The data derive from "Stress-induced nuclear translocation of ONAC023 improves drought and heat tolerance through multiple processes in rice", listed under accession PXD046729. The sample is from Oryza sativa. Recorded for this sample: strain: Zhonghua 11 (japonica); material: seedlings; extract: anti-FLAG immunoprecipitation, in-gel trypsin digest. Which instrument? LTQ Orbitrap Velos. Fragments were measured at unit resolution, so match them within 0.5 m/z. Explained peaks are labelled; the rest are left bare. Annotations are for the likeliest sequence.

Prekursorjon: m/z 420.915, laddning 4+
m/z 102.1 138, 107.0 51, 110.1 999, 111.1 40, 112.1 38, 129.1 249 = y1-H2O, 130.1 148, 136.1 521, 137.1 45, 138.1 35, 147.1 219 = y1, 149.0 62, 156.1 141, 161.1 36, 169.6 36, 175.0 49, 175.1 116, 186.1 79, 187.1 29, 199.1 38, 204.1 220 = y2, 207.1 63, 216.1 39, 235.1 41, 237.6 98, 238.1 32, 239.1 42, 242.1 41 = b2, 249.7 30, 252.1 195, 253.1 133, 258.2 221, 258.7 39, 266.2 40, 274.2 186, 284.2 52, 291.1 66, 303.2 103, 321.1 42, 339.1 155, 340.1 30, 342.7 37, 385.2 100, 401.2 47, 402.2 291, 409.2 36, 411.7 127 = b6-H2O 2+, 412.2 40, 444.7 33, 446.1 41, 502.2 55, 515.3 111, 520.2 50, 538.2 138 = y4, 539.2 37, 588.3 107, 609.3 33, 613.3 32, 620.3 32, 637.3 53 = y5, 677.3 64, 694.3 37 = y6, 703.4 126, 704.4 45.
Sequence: KLEKC(+57.02)T(+79.97)FGVS(+79.97)S(+79.97)GK (99%)
Modified residues: carbamidomethylation on C5, phosphorylation on T6, phosphorylation on S10 and phosphorylation on S11 | Formula: C62H108N17O29P3S | Calculated mass: 1679.6432 Da | Order not shown by the fragments: K1-L2, E3-F7